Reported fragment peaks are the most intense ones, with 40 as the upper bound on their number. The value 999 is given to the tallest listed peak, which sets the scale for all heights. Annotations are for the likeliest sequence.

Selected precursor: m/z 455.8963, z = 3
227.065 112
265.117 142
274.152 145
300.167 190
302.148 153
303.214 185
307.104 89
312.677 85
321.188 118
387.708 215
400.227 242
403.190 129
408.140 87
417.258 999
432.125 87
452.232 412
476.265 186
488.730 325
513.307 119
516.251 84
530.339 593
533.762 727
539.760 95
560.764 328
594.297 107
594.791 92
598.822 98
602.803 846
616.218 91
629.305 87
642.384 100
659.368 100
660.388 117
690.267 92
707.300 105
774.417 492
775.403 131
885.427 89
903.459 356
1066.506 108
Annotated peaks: {"303.214": "y2", "417.258": "y3", "530.339": "y4", "774.417": "y6", "387.708": "y6^2", "903.459": "y7", "452.232": "y7^2", "1066.506": "y8", "533.762": "y8^2", "300.167": "b2", "707.300": "b5", "400.227": "y3-NH3", "513.307": "y4-NH3", "321.188": "y5-H2O^2", "690.267": "b5-NH3", "408.140": "internal YED"}
Candidates:
* (cam)-NKYEDEINKR, leaning

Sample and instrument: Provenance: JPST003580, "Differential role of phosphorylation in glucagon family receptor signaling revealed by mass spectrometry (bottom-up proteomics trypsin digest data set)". The sample originates from Homo sapiens. Experimental condition: strain: FreeStyle 293-F; material: cells; treatment: vehicle (DMSO); time: 10 min. The peptides result from digestion with trypsin.